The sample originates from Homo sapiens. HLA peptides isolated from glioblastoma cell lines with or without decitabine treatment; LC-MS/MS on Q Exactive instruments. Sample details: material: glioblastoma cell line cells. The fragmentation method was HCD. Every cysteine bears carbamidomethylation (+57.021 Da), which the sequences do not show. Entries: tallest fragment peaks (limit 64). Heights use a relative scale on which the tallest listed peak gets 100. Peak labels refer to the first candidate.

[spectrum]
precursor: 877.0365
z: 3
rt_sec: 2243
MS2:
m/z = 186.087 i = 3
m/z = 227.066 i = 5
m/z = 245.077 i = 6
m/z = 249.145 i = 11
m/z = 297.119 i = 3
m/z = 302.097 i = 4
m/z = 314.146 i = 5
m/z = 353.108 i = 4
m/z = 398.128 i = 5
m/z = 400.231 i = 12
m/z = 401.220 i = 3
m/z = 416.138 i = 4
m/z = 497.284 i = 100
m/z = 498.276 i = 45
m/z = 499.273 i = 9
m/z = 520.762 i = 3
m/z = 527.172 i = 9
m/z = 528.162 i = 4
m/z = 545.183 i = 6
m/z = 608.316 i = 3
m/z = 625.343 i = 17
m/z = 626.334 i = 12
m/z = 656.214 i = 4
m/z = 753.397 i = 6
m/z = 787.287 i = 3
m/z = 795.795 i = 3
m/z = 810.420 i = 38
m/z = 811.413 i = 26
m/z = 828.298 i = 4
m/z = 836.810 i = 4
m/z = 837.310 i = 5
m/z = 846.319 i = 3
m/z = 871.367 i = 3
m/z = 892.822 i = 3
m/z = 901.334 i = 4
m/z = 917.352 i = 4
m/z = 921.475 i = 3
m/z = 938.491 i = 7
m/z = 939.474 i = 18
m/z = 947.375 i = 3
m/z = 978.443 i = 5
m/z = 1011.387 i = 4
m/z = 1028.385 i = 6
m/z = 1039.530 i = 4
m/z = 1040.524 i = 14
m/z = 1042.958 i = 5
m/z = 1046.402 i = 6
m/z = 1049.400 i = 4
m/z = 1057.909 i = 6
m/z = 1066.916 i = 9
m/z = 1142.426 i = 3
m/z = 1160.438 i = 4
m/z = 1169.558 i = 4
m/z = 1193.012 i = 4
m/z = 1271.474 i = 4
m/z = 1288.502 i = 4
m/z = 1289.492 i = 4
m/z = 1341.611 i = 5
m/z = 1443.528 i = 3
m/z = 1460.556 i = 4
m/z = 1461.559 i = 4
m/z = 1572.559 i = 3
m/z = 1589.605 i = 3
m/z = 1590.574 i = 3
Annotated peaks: 400.231 y3, 497.284 y4, 249.145 y4(2+), 625.343 y5, 753.397 y6, 810.420 y7, 939.474 y8, 1040.524 y9, 520.762 y9(2+), 1169.558 y10, 1341.611 y12, 978.443 y17(2+), 1042.958 y18(2+), 1193.012 y21(2+), 245.077 b2, 302.097 b3, 416.138 b4, 545.183 b5, 917.352 b8, 1046.402 b9, 1160.438 b10, 1288.502 b11, 1460.556 b13, 1589.605 b14, 1066.916 b19(2+), 608.316 y5-17, 227.066 b2-18, 398.128 b4-18, 527.172 b5-18, 528.162 b5-17, 656.214 b6-18, 1028.385 b9-18, 1142.426 b10-18, 1271.474 b11-17, 1443.528 b13-17, 1572.559 b14-17, 836.810 b15-18(2+), 837.310 b15-17(2+), 901.334 b16-18(2+), 1057.909 b19-18(2+), 871.367 precursor-17(3+), 186.087 internal-QG, 314.146 internal-GQQ, 1461.559 b13 isotope
First choice: EDGNEEDKENQGDETQ[Deamidated]GQQPPQR, probability 0.90; alternatively EDGNEEDKENQGDETQGQ[Deamidated]QPPQR, probability 0.05
The peaks do not settle the modification site.
Modified residues: deamidation on Q16
Formula: C102H157N33O49
Monoisotopic mass: 2628.0808 Da
Explained intensity: 71%
Cleavages seen: 17 of 22
Species: Homo sapiens
Observed mass: 2628.088 Da
Order not fixed by the main ion series: E1-D2, D7-K8, G12-D13, P21-R23